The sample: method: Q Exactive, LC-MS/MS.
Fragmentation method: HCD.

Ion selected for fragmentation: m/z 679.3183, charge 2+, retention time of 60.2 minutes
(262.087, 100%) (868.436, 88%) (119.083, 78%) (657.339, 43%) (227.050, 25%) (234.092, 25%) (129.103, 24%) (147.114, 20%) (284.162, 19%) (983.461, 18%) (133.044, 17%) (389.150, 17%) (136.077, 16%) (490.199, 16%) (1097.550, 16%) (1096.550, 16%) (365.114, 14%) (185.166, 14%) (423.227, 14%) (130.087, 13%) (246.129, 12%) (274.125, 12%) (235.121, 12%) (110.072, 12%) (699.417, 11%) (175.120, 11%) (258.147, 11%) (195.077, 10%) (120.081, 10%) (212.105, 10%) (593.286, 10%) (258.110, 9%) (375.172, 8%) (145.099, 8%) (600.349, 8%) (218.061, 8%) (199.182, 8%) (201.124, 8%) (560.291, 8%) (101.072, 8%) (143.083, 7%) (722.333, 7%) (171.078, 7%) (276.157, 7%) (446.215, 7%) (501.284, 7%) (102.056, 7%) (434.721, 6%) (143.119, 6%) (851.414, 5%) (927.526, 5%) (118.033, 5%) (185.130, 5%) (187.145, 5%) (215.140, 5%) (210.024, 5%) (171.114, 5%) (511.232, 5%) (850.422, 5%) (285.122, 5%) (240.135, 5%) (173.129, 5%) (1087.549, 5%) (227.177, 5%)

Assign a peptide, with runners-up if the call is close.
{"TC[Carbamidomethyl]LDPNPHFEK": "99%"}

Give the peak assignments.
y1 (147.114), y2 (276.157), y3 (423.227), y4 (560.291), y5 (657.339), y7 (868.436), y7^2 (434.721), y8 (983.461), y9 (1096.550), b2 (262.087), b3 (375.172), b4 (490.199), y1-H2O (129.103), y1-NH3 (130.087), y2-H2O (258.147), y7-H2O (850.422), y7-NH3 (851.414), a2 (234.092), int. PN (212.105), int. PH (235.121), int. C[Carbamidomethyl]L-CO (246.129), int. C[Carbamidomethyl]L (274.125), int. C[Carbamidomethyl]LD (389.150), int. PNPH (446.215), int. PHFE (511.232), int. PNPHF (593.286), int. PNPHFE (722.333), immonium E (102.056), immonium H (110.072), immonium F (120.081), immonium C(cam) (133.044), y9 iso1 (1097.550)